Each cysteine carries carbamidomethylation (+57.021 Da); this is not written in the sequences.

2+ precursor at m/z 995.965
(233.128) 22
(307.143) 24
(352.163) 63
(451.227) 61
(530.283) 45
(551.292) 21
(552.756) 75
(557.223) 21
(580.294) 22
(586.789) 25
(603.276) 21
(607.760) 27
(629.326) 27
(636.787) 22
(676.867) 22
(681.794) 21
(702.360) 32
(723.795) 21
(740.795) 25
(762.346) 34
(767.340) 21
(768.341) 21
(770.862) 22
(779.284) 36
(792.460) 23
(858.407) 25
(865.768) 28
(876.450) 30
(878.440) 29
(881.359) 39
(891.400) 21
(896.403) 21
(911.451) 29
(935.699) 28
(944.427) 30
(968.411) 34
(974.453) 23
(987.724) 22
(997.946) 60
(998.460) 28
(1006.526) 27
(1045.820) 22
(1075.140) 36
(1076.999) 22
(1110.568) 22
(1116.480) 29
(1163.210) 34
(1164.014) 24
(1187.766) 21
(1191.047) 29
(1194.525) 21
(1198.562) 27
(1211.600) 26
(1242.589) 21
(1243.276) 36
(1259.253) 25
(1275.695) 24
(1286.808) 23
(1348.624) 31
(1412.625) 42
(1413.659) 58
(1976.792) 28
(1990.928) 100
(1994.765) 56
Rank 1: GFFVQPTVFSN[Deamidated]VTDEM[Oxidation]R
Estimated probability: 25%
Other possibilities: something unlisted 75%
Precursor neutral mass: 1989.915 Da
Identified fragments:
b3	352.163
b4	451.227
y12	1412.625
y7	881.359
y8	968.411
y13-17^2+	762.346
y12-64	1348.624
b8	876.450
y10^2+	607.760
y13^2+	770.862
b10	1110.568

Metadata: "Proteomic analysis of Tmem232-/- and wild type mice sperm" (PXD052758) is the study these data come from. Sample source (organism): Mus musculus. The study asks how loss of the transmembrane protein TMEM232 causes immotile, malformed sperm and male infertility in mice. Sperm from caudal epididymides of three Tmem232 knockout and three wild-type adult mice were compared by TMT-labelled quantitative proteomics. Experimental condition: material: sperm from caudal epididymis; time: 8 weeks old; multiplexed genotypes: Tmem232 knockout and wild type. The digestion used trypsin. The instrument used was timsTOF Pro. Charge deconvolution was applied to those fragments whose charge was readable.